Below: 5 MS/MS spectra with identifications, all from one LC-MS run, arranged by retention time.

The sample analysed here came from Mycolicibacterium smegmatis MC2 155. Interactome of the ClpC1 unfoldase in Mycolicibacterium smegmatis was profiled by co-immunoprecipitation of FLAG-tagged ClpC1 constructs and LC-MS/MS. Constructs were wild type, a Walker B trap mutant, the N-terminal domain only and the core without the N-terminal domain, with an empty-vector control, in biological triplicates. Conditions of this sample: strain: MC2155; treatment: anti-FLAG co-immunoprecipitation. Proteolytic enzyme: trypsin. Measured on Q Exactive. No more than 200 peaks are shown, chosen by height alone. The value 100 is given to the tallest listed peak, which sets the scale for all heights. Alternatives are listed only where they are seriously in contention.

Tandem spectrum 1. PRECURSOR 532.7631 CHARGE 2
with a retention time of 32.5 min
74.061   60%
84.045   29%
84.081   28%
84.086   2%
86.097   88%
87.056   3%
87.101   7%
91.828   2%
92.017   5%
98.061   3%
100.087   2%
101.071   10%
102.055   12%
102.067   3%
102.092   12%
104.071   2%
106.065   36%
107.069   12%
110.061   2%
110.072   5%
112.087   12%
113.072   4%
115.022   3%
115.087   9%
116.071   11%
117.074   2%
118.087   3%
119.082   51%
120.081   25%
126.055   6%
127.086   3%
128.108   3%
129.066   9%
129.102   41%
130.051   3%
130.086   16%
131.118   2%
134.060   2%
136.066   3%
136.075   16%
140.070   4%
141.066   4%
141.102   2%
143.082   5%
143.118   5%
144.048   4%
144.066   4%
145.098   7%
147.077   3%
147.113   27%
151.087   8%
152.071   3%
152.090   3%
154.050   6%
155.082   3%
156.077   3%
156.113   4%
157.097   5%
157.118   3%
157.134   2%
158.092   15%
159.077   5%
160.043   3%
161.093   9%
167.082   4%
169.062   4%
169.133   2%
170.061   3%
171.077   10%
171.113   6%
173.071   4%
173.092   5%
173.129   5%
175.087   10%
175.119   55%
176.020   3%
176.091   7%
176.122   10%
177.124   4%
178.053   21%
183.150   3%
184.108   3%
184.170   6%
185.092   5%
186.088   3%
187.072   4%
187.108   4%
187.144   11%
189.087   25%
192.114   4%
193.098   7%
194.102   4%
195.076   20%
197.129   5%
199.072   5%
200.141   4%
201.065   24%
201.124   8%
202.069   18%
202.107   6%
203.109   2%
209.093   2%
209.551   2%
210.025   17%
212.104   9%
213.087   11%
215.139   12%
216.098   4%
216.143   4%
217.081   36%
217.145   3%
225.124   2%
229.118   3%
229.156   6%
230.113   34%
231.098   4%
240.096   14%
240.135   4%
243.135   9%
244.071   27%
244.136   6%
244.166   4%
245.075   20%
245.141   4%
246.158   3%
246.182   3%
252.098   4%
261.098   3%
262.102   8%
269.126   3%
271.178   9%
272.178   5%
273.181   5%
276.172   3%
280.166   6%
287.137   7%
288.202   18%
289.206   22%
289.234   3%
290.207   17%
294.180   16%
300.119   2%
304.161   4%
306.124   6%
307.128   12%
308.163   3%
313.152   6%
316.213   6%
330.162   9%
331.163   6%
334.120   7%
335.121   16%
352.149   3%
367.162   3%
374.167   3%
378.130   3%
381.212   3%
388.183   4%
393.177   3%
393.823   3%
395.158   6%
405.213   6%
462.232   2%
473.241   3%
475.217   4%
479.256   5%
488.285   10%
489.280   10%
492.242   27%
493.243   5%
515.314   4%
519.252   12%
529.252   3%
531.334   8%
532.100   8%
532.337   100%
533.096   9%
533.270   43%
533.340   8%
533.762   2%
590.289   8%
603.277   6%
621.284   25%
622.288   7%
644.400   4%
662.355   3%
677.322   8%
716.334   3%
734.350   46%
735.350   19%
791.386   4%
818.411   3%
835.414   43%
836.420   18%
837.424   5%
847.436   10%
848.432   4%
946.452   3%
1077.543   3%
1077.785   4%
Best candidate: TQTLESTER
Probability correct: 99%
Monoisotopic mass: 1063.5146 Da
Share of listed intensity explained: 26%
Residues the ladder does not order: T1-Q2, T3-L4
Ions assigned:
y1 175.119
y2 304.161
y3 405.213
y4 492.242
y5 621.284
y7 835.414
b2 230.113
y1-NH3 158.092
y2-NH3 287.137
y3-NH3 388.183
y4-NH3 475.217
y5-H2O 603.277
y8-NH3 946.452
b2-H2O 212.104
b2-NH3 213.087
b3-H2O 313.152
a1 74.061
immonium E-H2O 84.045
immonium L/I 86.097
immonium Q 101.071
immonium E 102.055
immonium R-NH3 112.087
immonium L/I iso1 87.101
y1 iso1 176.122
y4 iso1 493.243
y5 iso1 622.288
y7 iso1 836.420
y7 iso2 837.424

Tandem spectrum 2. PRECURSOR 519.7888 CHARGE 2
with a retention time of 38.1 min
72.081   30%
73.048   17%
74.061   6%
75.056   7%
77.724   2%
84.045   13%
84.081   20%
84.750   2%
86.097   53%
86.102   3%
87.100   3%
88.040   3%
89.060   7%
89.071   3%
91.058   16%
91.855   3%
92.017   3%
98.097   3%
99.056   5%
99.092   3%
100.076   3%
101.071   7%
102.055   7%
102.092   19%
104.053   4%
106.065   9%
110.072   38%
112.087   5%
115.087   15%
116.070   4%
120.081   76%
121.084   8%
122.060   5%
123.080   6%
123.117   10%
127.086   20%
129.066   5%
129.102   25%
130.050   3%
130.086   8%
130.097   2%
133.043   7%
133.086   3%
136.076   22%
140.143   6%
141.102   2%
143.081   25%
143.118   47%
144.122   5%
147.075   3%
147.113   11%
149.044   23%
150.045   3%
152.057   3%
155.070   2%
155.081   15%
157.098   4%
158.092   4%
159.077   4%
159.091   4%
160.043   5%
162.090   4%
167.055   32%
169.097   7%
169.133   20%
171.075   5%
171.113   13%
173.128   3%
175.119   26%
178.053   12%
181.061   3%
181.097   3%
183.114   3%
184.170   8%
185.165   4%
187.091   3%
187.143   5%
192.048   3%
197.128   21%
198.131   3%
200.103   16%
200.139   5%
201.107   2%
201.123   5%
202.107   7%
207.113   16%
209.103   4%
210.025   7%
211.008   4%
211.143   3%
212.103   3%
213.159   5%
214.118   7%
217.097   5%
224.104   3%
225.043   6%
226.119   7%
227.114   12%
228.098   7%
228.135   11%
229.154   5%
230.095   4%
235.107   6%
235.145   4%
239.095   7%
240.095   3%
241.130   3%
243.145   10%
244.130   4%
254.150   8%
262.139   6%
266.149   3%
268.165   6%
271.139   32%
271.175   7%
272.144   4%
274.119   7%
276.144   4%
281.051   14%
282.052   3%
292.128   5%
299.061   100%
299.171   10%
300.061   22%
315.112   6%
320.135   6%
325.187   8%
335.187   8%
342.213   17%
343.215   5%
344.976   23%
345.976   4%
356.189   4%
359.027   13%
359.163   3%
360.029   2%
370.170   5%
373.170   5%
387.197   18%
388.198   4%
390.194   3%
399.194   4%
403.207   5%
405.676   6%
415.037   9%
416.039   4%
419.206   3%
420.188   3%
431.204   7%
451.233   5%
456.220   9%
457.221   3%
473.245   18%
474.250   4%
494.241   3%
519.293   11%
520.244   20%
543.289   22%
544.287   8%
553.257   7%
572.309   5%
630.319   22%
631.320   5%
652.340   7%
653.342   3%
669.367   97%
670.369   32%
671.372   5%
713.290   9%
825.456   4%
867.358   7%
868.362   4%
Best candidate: AAAGVPVGPSGR
Probability correct: 99%
Monoisotopic mass: 1037.5618 Da
Share of listed intensity explained: 20%
Residues the ladder does not order: G8-G11
Ions assigned:
y1 175.119
y5 473.245
y6 572.309
y7 669.367
y7^2 335.187
y9 825.456
b2 143.081
b3 214.118
b4 271.139
y1-NH3 158.092
y4-NH3 399.194
y5-NH3 456.220
y7-NH3 652.340
a2 115.087
a4 243.145
immonium V 72.081
immonium R-NH3 112.087
b4 iso1 272.144
y5-NH3 iso1 457.221
y5 iso1 474.250
y7-NH3 iso1 653.342
y7 iso1 670.369
y7 iso2 671.372

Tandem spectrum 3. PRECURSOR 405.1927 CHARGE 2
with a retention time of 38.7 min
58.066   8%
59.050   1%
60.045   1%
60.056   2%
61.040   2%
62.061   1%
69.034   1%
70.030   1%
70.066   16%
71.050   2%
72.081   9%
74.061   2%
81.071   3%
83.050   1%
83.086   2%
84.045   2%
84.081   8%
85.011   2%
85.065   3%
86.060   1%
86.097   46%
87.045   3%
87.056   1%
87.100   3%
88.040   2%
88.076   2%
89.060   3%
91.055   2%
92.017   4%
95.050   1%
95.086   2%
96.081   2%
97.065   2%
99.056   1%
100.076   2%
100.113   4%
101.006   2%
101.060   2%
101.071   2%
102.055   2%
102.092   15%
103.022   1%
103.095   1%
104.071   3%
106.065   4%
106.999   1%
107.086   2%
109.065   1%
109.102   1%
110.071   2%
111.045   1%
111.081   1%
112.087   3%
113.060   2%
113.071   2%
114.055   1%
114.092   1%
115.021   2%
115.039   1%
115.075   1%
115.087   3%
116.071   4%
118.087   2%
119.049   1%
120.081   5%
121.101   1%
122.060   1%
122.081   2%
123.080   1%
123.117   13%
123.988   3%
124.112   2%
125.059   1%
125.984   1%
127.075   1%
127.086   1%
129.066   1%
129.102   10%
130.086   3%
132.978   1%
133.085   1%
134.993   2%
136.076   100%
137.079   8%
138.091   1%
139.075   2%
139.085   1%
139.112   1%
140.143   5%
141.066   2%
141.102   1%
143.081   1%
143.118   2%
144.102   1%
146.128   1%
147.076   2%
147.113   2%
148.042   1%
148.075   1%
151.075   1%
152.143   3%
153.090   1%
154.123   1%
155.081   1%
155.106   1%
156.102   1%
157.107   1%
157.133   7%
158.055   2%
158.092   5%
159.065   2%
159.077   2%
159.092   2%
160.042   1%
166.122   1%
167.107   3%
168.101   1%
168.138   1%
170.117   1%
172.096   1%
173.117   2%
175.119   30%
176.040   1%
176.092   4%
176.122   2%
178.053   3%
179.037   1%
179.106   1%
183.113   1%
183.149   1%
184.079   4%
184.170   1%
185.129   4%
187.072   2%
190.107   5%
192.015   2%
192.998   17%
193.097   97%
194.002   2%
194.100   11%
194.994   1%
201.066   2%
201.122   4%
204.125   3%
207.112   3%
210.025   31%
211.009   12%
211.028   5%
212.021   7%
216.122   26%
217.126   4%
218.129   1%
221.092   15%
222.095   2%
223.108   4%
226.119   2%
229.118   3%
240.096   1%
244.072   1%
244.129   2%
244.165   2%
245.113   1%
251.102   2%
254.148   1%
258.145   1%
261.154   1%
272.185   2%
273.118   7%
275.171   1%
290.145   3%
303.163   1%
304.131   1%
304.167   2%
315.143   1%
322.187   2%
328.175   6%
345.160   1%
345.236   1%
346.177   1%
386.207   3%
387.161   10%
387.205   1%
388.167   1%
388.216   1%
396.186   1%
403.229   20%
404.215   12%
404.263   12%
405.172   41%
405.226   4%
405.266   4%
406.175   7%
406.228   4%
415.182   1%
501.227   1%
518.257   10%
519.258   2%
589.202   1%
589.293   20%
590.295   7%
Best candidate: GYADLDR
Probability correct: 95%
Monoisotopic mass: 808.3715 Da
Share of listed intensity explained: 43%
Residues the ladder does not order: G1-Y2
Ions assigned:
y1 175.119
y2 290.145
y3 403.229
y4 518.257
y5 589.293
b2 221.092
y1-H2O 157.107
y1-NH3 158.092
y2-NH3 273.118
y3-NH3 386.207
y4-NH3 501.227
a2 193.097
precursor-H2O^2 396.186
internal-AD-CO 159.077
internal-AD 187.072
internal-DL-CO 201.122
internal-DL 229.118
internal-ADLD 415.182
immonium L/I 86.097
immonium D 88.040
immonium R-NH3 112.087
immonium Y 136.076
immonium L/I iso1 87.100
immonium Y iso1 137.079
y1 iso1 176.122
a2 iso1 194.100
b2 iso1 222.095
y4 iso1 519.258
y5 iso1 590.295

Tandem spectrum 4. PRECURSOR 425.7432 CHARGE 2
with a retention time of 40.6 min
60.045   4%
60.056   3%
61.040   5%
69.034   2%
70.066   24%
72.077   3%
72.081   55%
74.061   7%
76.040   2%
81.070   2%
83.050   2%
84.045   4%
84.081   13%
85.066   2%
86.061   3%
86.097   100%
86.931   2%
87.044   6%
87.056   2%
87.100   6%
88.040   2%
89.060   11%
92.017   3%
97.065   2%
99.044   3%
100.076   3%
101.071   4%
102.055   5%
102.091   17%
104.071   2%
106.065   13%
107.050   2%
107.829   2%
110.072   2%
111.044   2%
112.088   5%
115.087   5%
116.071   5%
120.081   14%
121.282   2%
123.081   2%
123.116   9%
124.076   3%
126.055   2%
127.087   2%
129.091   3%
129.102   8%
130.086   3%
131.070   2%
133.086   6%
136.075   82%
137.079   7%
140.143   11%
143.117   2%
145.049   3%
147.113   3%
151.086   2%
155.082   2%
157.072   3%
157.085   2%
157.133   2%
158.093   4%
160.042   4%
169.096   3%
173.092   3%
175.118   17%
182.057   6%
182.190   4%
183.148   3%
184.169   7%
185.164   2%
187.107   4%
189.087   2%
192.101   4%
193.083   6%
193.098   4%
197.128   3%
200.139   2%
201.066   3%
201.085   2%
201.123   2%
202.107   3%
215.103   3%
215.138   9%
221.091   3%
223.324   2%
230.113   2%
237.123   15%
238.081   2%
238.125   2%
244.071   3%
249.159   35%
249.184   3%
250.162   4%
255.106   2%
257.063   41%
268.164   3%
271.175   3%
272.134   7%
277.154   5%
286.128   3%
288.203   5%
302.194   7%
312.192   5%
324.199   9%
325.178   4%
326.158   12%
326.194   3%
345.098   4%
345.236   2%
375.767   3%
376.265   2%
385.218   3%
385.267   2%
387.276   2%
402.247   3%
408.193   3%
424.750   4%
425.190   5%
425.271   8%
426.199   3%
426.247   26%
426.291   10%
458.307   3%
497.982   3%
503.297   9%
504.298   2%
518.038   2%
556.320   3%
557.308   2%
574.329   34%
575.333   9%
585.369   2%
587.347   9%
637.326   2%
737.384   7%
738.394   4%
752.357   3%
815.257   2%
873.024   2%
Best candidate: LYATLNR
Probability correct: 95%
Monoisotopic mass: 849.4709 Da
Share of listed intensity explained: 36%
Residues the ladder does not order: L5-N6
Ions assigned:
y1 175.118
y3 402.247
y4 503.297
y5 574.329
y6 737.384
b2 277.154
y1-NH3 158.093
y2-NH3 272.134
y3-NH3 385.218
y5-H2O 556.320
y5-NH3 557.308
a2 249.159
immonium T 74.061
immonium L/I 86.097
immonium N 87.056
immonium R-NH3 112.088
immonium Y 136.075
immonium Y iso1 137.079
a2 iso1 250.162
y4 iso1 504.298
y5 iso1 575.333
y6 iso1 738.394

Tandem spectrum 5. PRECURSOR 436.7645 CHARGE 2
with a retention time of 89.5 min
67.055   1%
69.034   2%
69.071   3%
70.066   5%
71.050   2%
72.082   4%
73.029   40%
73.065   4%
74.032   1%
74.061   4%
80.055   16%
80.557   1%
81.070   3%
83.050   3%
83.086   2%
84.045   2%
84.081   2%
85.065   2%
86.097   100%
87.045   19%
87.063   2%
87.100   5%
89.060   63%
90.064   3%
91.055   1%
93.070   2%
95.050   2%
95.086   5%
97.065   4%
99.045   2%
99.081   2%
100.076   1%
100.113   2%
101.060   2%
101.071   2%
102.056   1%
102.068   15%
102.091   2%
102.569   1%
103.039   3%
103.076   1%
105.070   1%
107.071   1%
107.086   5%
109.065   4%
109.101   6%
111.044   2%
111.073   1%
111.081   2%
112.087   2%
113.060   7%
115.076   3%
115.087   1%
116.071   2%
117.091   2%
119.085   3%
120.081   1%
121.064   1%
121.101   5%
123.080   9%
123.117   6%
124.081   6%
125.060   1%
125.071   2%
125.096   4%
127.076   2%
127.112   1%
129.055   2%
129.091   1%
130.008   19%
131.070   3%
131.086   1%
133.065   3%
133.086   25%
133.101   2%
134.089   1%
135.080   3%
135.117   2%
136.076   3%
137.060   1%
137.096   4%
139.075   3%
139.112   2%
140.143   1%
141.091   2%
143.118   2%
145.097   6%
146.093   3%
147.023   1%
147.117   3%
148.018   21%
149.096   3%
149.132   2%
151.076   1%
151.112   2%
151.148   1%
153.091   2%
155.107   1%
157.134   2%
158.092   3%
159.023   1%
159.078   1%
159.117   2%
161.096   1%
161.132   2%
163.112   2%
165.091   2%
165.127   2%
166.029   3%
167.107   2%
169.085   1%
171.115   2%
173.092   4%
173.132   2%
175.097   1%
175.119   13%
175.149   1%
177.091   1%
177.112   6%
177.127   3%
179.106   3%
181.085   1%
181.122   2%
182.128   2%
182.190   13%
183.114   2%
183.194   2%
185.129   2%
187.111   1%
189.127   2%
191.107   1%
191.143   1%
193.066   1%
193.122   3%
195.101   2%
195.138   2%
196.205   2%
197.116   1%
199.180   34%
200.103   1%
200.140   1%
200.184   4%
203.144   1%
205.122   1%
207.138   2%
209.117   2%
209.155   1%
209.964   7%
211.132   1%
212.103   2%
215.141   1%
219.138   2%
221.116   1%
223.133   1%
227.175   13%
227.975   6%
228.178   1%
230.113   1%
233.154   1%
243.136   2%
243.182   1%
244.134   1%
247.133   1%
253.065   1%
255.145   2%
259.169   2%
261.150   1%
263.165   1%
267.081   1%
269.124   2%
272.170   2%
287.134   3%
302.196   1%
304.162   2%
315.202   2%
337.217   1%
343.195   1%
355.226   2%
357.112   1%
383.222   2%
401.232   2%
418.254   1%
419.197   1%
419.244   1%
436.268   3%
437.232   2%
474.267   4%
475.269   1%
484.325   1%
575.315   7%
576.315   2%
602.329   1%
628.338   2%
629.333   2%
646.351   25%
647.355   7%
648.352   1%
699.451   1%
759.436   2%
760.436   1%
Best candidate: LLATGLER
Probability correct: 98%
Monoisotopic mass: 871.5127 Da
Share of listed intensity explained: 29%
Residues the ladder does not order: G5-L6
Ions assigned:
y1 175.119
y2 304.162
y4 474.267
y5 575.315
y6 646.351
y7 759.436
b2 227.175
y1-NH3 158.092
y2-NH3 287.134
y6-H2O 628.338
a2 199.180
internal-ATG-H2O 212.103
internal-ATG 230.113
internal-LATG 343.195
immonium T 74.061
immonium E-H2O 84.045
immonium L/I 86.097
immonium E 102.056
immonium R-NH3 112.087
immonium L/I iso1 87.100
a2 iso1 200.184
b2 iso1 228.178
y4 iso1 475.269
y5 iso1 576.315
y6 iso1 647.355
y7 iso1 760.436